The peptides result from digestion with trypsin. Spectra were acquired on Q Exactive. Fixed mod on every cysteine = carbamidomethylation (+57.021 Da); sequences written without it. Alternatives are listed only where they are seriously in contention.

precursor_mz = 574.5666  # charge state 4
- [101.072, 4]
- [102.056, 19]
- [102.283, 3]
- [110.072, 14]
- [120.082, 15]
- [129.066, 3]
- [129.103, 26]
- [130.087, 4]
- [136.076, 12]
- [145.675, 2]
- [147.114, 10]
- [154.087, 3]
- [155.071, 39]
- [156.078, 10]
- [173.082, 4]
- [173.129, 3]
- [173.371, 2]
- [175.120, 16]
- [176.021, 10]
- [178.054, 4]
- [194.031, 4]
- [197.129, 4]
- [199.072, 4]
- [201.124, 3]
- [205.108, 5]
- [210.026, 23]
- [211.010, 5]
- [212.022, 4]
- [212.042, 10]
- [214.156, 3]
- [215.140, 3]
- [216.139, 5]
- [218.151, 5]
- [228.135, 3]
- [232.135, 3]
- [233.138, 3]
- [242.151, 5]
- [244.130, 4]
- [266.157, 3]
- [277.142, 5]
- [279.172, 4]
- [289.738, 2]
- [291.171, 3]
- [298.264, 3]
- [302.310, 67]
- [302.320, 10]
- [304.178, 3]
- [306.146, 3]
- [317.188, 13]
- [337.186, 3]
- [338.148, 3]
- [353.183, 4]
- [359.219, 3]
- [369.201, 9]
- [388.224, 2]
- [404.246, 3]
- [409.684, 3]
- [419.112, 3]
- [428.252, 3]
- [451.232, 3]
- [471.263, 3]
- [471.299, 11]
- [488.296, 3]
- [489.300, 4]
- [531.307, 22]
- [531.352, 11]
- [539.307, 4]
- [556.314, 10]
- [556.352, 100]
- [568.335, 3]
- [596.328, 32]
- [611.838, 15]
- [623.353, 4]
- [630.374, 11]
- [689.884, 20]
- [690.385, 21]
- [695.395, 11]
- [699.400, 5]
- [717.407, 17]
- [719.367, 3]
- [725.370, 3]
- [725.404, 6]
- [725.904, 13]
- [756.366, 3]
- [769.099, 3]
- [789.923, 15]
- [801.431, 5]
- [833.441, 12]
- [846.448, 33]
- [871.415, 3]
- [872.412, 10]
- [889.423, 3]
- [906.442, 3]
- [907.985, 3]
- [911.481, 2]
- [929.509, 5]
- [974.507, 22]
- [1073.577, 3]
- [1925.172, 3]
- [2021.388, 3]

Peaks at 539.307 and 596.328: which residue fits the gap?
A residue mass of 57.021, that of glycine (G), matches the observed gap of 57.021.

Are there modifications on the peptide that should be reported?
No, nothing to report.

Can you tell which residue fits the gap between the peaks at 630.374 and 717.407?
The observed gap, 87.033, agrees with the residue mass of serine (S), 87.032.

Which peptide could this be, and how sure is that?
FRVQVSEAGVHRPHVGGIHGR (very high, 99%)

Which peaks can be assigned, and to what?
101.072 [immonium Q], 102.056 [immonium E], 110.072 [immonium H], 120.082 [immonium F], 175.120 [y1], 228.135 [internal AGV], 266.157 [b4^2+], 304.178 [b2], 369.201 [y3], 531.307 [b4], 539.307 [y5], 596.328 [y6], 611.838 [y11^2+], 630.374 [b5], 689.884 [y13^2+], 690.385 [y13^2+ iso1], 695.395 [y7], 699.400 [b6-18], 717.407 [b6], 725.404 [y14^2+], 789.923 [y15^2+], 833.441 [y16^2+], 846.448 [b7], 929.509 [y9], 974.507 [b9], 1073.577 [b10]